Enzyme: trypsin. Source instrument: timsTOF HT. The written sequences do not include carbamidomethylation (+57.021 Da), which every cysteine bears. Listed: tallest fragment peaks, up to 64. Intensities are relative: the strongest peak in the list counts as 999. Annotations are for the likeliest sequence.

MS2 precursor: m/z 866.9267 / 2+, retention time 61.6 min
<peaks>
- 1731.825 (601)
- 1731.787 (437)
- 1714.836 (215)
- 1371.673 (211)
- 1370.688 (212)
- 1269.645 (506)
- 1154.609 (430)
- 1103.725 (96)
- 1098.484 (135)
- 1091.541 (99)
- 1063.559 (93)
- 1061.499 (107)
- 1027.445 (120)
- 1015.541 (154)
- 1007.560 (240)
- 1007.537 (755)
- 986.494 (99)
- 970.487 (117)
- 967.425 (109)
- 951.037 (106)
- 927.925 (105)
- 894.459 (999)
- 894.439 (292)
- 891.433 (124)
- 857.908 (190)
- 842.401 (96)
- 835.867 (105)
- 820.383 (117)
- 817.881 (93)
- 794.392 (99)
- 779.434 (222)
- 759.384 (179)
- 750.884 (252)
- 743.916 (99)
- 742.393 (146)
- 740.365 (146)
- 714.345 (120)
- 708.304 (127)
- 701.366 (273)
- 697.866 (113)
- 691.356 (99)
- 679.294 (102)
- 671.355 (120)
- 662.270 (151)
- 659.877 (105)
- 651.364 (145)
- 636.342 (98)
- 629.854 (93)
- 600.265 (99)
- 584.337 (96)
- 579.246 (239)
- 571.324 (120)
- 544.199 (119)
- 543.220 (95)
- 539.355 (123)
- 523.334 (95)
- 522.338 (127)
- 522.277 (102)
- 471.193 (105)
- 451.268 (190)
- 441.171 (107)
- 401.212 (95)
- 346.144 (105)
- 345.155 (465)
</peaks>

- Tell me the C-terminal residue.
  Lysine (K).

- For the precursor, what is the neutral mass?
  1731.839 Da, which is the difference m/z − 1.00728 multiplied by 2.

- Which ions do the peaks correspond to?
  522.338: y4
651.364: y5 +E
779.434: y7 +AG
894.459: y8 +D
1007.537: y9 +I
1154.609: y10 +F
1269.645: y11 +D
1370.688: y12 +T
759.384: y13^2 +F
579.246: b5
691.356: y6-NH3
345.155: b3-H2O
346.144: b3-NH3
708.304: b6-H2O
857.908: p-H2O^2

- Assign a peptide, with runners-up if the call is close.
  NTFTDFIDAGEYLVK, high

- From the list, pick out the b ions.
  b5.

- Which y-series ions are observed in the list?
  y4, y5, y7, y8, y9, y10, y11, y12 and y13.

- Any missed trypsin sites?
  Missed cleavages: none.